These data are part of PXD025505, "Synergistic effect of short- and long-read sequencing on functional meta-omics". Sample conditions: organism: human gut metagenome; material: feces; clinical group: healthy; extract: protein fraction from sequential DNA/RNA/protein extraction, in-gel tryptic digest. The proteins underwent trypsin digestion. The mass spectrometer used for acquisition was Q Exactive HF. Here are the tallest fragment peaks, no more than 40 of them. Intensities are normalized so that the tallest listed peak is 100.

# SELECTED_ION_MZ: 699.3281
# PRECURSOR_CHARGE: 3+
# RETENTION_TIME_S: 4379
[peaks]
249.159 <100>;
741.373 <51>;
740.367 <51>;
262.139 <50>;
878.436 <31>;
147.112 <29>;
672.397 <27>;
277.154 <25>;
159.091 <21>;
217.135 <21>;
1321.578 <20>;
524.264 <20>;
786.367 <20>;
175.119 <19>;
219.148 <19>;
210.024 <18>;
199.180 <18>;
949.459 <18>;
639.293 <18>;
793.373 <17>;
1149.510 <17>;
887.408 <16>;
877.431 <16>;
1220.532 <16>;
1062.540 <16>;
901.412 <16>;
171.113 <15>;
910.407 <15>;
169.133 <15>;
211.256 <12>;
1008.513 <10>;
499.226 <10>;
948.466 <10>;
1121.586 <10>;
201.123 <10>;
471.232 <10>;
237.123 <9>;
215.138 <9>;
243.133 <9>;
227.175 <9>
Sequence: IYPTYHTAFDTFDYVDK
Match confidence: confident
Other possibilities: none close
Elemental formula: C100H134N20O30
Calculated mass: 2094.9575 Da
Intensity explained: 44%
Observed mass: 2094.962 Da
Order not shown by the fragments: I1-Y2, P3-H6, F9-D10, Y14-V15
What each peak is: y1 = 147.112, y2 = 262.139, y4 = 524.264, y5 = 639.293, y6 = 786.367, y7 = 887.408, y9 = 1149.510, y10 = 1220.532, y11 = 1321.578, y15(2+) = 910.407, b2 = 277.154, y15-H2O(2+) = 901.412, a2 = 249.159, PTYH internal = 499.226